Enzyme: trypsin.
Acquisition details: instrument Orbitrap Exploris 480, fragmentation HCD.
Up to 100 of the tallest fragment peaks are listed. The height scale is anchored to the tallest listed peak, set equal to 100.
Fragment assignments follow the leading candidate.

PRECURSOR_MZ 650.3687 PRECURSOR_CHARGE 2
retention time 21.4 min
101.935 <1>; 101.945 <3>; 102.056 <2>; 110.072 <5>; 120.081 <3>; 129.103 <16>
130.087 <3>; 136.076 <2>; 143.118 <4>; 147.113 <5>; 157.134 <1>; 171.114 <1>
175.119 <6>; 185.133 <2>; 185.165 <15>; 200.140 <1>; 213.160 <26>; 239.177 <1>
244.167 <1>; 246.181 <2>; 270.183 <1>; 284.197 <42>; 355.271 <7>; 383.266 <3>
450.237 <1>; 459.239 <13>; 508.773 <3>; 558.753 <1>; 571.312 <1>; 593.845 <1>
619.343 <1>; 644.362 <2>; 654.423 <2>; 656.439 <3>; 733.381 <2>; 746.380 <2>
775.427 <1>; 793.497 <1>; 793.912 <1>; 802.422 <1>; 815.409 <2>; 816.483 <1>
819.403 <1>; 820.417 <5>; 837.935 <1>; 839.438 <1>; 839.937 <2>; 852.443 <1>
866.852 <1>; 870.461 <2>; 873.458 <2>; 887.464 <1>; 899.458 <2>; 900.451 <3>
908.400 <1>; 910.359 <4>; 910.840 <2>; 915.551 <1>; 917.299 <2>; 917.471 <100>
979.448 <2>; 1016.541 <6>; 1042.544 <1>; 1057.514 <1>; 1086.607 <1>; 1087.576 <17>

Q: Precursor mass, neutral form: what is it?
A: 1298.723 Da, calculated as (m/z − 1.00728) × 2.

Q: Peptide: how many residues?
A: Length: 12 residues.

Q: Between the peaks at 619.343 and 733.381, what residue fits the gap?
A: Subtraction gives 114.038, which matches the residue mass of asparagine (N) (114.043).

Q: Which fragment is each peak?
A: 175.119 is y_1, 619.343 is y_5, 733.381 is y_6, 820.417 is y_7, 917.471 is y_8, 459.239 is y_8^2, 1016.541 is y_9, 508.773 is y_9^2, 1087.576 is y_10, 213.160 is b_2, 284.197 is b_3, 383.266 is b_4, 899.458 is y_8-H2O, 900.451 is y_8-NH3, 450.237 is y_8-H2O^2, 185.165 is a_2, 355.271 is a_4, 143.118 is int(AV-CO), 171.114 is int(AV), 102.056 is imm. E

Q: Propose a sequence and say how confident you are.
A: VLAVPSNTTIER, probability 0.99